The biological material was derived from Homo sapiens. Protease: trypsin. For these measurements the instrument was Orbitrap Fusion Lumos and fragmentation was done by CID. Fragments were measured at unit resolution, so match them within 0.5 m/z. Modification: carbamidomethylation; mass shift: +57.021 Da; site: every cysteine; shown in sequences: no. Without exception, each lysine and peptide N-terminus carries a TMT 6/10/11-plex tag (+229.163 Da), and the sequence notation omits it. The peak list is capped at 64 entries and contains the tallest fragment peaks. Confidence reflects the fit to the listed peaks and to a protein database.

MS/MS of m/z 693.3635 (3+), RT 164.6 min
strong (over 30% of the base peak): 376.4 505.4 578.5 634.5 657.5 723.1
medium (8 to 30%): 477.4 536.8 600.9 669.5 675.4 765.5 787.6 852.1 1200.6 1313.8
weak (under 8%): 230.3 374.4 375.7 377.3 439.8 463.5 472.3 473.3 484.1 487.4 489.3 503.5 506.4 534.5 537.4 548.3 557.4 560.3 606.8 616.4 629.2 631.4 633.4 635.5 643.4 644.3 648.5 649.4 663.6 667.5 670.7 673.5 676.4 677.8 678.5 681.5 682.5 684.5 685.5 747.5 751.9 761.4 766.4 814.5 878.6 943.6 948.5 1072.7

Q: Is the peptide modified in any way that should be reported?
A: No modifications to list.

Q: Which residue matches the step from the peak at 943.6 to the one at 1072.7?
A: Gap: 129.1 | Match: glutamate (E) | Residue mass: 129.0

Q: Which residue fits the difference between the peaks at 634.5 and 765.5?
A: The match is methionine (M): gap 131.0, residue mass 131.0.

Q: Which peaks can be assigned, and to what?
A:
y1 +K 376.4
y2 +E 505.4
y3 +E 634.5
y4 +M 765.5
y5 +L 878.6
y5 2+ 439.8
y10 2+ 761.4
b3 +DLV 557.4
b5 +QE 814.5
b6 +E 943.6
b6 2+ 472.3
b7 +E 1072.7
b7 2+ 536.8
b8 +Q 1200.6
b8 2+ 600.9
b9 +L 1313.8
b9 2+ 657.5
b10 2+ +M 723.1
b11 2+ +E 787.6
b12 2+ +E 852.1
y2-H2O 487.4
y3-H2O 616.4
y4-H2O 747.5
b4-H2O 667.5
b9-H2O 2+ 648.5
y1 13C 377.3
y2 13C 506.4
y3 13C 635.5
y4 13C 766.4

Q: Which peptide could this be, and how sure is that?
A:
1. DLVQEEEQLMEEK (secure, 99%)

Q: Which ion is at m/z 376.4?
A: Ion y1 is the peak at m/z 376.4: the last residue (K), charge 1+.